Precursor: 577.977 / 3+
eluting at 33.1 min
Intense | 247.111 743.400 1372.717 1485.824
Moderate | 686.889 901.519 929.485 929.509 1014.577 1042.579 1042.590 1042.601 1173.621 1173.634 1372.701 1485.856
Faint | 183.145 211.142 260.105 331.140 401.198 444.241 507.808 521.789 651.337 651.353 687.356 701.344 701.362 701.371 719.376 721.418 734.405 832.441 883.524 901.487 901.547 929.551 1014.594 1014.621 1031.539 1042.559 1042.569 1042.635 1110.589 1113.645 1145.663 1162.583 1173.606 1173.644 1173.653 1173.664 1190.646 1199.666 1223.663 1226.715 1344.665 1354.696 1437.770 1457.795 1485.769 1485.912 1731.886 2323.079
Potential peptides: {"KMRMATPLLMQALPM": 0.99}
PTMs: none
Chemical formula: C75H134N20O18S4
Matched intensity: 60%
Bond coverage: 7 of 14
Protein match: HLA class II histocompatibility antigen gamma chain (CD74, P04233)
Residues: 106-120
Observed mass: 1730.909 Da
Residues whose order the peaks leave open: K1-T6, P7-L8, P14-M15
Peak annotations:
m/z 211.142: internal PL
m/z 247.111: y2
m/z 260.105: internal MQ
m/z 331.140: internal MQA
m/z 521.789: b9^2
m/z 651.353: b11^2
m/z 686.889: b12^2
m/z 701.362: b6-18
m/z 719.376: b6
m/z 734.405: b13-18^2
m/z 743.400: b13^2
m/z 901.519: a8
m/z 929.509: b8
m/z 1014.594: a9
m/z 1042.590: b9
m/z 1173.634: b10
m/z 1354.696: b12-18
m/z 1372.717: b12
m/z 1485.824: b13

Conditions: The material is from Homo sapiens. Keep in mind that nobody digested this sample with a protease before measuring it. Acquisition was done on TripleTOF 5600.